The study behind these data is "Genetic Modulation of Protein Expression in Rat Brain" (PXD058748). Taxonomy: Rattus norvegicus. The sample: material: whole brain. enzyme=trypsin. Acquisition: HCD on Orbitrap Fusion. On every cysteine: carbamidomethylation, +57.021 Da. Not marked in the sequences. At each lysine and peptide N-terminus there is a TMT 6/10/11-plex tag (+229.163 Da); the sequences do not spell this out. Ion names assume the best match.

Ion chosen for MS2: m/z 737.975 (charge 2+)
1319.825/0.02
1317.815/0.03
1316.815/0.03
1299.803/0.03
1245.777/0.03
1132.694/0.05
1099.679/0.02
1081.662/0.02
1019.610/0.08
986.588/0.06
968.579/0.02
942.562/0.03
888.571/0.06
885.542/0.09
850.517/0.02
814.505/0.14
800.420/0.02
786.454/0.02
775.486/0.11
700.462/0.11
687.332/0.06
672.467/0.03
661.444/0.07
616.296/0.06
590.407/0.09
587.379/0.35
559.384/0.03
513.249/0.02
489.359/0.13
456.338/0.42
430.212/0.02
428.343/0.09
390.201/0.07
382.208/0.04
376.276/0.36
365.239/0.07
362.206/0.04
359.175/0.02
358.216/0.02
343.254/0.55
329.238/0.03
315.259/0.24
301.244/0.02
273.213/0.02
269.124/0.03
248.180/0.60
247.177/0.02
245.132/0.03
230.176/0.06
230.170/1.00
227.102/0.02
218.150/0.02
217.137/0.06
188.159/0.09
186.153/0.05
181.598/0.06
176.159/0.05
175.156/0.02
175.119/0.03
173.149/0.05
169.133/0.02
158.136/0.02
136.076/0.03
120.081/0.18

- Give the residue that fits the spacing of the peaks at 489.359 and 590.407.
  The distance between the peaks is 101.048, which fits the residue mass of threonine (T), 101.048.

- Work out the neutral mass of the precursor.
  It is 1473.935 Da, since (m/z − 1.00728) × 2 gives that value.

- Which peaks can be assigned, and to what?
  230.170: cleaved tag, 343.254: b1, 456.338: b2, 376.276: y1, 587.379: b3, 315.259: a1, 814.505: b5, 489.359: y2, 700.462: b4, 775.486: y5, 590.407: y3, 885.542: b6, 428.343: a2, 1019.610: y7, 661.444: y4, 888.571: y6, 986.588: b7, 217.137: internal IM-CO, 1132.694: y8, 245.132: internal IM, 672.467: a4, 559.384: a3, 430.212: internal MINA, 968.579: b7-H2O, 1081.662: b8-H2O, 359.175: internal MIN, 1099.679: b8, 358.216: internal IMI

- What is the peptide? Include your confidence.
  LIMINATIK, near certain, 99%

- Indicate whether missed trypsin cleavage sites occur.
  No.

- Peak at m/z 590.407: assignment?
  The ion observed at m/z 590.407 is y3. It represents the last 3 residues (TIK), charge 1+.

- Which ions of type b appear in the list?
  b1, b2, b3, b4, b5, b6, b7 and b8.

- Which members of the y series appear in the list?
  y1, y2, y3, y4, y5, y6, y7 and y8.